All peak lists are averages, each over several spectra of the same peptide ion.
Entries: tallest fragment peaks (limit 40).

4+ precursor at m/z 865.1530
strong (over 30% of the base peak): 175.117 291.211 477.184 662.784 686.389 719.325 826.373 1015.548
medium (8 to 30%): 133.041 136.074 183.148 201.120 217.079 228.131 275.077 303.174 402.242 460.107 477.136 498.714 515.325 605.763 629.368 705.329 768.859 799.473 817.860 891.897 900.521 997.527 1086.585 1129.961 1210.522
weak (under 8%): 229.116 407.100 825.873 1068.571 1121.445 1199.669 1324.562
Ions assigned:
175.117  y1
303.174  y2
402.242  y3
515.325  y4
629.368  y5
686.389  y6
799.473  y7
900.521  y8
1015.548  y9
1086.585  y10
1199.669  y11
477.184  b3
498.714  b7²⁺
1210.522  b9
605.763  b9²⁺
1324.562  b10
662.784  b10²⁺
719.325  b11²⁺
768.859  b12²⁺
826.373  b13²⁺
891.897  b14²⁺
1129.961  b18²⁺
997.527  y9-H2O
1068.571  y10-H2O
817.860  b13-NH3²⁺
1121.445  b18-NH3²⁺
201.120  int(DL-CO)
217.079  int(DT)
228.131  int(NL)
229.116  int(DL)
275.077  int(C(+57.02)N)
407.100  int(DMC(+57.02))
477.136  int(C(+57.02)NSD)
133.041  imm C(cam)
Suggested sequence: (+144.10)-GC(+57.02)DTRFDVDNLVDMC(+57.02)NSDLADTIGNLVQR, 0.99
Theoretical neutral mass: 3456.5830 Da; Share of listed intensity explained: 89%; Stretches of unproven order: G1-D3, T4-D7, V8-D9, C15-D18

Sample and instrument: Material from Plasmodium falciparum was analysed. Which fragmentation method? HCD.